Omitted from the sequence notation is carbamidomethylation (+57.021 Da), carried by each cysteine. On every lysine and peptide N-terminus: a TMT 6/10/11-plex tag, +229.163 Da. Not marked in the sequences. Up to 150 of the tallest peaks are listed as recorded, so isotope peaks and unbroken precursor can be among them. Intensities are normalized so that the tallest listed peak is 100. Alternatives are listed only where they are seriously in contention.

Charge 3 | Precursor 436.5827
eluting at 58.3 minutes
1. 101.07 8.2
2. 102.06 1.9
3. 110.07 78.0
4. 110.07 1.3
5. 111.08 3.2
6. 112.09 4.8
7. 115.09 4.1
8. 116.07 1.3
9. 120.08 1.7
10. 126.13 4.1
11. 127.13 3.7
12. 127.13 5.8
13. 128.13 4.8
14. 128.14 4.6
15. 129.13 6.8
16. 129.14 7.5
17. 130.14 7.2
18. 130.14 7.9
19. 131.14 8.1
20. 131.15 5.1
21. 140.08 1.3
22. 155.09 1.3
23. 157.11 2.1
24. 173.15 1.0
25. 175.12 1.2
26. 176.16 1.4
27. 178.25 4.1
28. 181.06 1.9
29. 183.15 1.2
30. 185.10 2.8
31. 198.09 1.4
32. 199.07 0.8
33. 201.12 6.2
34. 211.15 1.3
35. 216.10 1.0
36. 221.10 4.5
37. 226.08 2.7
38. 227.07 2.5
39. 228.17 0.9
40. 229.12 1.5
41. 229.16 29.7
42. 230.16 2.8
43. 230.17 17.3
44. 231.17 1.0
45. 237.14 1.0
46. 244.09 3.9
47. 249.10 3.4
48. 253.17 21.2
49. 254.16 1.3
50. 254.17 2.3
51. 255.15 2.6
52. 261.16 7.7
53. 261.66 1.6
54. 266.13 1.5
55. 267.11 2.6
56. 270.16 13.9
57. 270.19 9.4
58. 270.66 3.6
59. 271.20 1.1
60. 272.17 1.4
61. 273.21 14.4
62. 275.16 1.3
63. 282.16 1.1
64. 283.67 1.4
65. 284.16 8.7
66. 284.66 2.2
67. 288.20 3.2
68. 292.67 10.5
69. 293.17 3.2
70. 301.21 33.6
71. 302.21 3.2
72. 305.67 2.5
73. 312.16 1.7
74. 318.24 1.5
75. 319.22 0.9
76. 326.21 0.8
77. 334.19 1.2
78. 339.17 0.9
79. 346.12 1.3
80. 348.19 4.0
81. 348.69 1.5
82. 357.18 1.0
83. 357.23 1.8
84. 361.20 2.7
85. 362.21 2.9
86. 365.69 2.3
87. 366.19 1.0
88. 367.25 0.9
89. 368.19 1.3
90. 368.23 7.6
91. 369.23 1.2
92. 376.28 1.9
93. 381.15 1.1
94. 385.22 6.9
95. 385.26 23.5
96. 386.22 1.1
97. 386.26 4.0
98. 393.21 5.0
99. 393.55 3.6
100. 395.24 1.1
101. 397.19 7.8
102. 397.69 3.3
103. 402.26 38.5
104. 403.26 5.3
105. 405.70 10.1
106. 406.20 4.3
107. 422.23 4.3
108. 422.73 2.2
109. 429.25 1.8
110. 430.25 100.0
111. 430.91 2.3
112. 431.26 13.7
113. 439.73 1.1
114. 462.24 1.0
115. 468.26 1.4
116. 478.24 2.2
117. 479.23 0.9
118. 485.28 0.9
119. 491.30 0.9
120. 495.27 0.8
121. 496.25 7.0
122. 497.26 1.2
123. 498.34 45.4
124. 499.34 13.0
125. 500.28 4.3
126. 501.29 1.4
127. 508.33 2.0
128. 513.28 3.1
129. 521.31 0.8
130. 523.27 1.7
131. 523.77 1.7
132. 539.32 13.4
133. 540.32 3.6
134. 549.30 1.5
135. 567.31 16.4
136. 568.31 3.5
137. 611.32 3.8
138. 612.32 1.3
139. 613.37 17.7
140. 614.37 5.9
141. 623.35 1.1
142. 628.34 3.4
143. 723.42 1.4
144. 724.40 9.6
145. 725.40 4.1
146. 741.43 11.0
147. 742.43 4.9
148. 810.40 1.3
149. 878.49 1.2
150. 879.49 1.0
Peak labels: 229.16 y2 | 385.26 y3 | 498.34 y4 | 613.37 y5 | 741.43 y6 | 878.49 y7 | 301.21 b1 | 430.25 b2 | 567.31 b3 | 284.16 b3++ | 348.19 b4++ | 810.40 b5 | 405.70 b5++ | 462.24 b6++ | 211.15 y2-H2O | 367.25 y3-H2O | 368.23 y3-NH3 | 723.42 y6-H2O | 724.40 y6-NH3 | 362.21 y6-H2O++ | 495.27 y8-H2O++ | 549.30 b3-H2O | 275.16 b3-H2O++ | 397.19 b5-NH3++ | 273.21 a1 | 402.26 a2 | 539.32 a3 | 430.91 prec-NH3+++ | 201.12 internal DI-CO | 216.10 internal QD-CO | 229.12 internal DI | 244.09 internal QD | 249.10 internal EH-H2O | 254.16 internal RP | 266.13 internal HQ | 267.11 internal EH | 270.19 internal IR | 357.18 internal QDI | 381.15 internal HQD | 385.22 internal DIR | 513.28 internal QDIR | 101.07 immonium Q | 102.06 immonium E | 110.07 immonium H | 112.09 immonium R-NH3 | 230.17 tag ion | 126.13 tag reporter | 127.13 tag reporter | 127.13 tag reporter | 128.13 tag reporter | 128.14 tag reporter | 129.13 tag reporter | 129.14 tag reporter | 130.14 tag reporter | 130.14 tag reporter | 131.14 tag reporter | 131.15 tag reporter | 111.08 immonium H iso1 | 230.16 y2 iso1 | 231.17 tag ion iso1 | 271.20 internal IR iso1 | 284.66 b3++ iso1 | 302.21 b1 iso1 | 348.69 b4++ iso1 | 369.23 y3-NH3 iso1 | 386.22 internal DIR iso1 | 386.26 y3 iso1 | 397.69 b5-NH3++ iso1 | 403.26 a2 iso1 | 406.20 b5++ iso1 | 431.26 b2 iso1 | 499.34 y4 iso1 | 540.32 a3 iso1 | 568.31 b3 iso1 | 614.37 y5 iso1 | 725.40 y6-NH3 iso1 | 742.43 y6 iso1 | 879.49 y7 iso1
First choice: AEHQDIRPL
Probability: 99%
Mods: only the fixed ones
Formula: C54[13C]4H95N16[15N]O17
Error: +5.1 ppm
Matched intensity: 79%
Backbone bonds with an ion: 7 of 8
Protein: Homoserine O-acetyltransferase (metAA, B8FWT4)
Observed mass: 1306.726 Da

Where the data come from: The sample comes from Desulfitobacterium hafniense DCB-2. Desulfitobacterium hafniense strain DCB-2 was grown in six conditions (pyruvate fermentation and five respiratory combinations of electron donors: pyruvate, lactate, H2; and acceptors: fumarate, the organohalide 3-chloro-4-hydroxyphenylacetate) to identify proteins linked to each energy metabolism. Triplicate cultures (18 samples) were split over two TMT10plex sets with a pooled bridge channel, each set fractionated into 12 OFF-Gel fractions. Recorded for this sample: strain: DCB-2; material: cells; extract: OFF-Gel peptide fraction; fraction: 05. Enzyme used for proteolysis: trypsin. How were the spectra acquired? On Orbitrap Fusion Lumos, using HCD.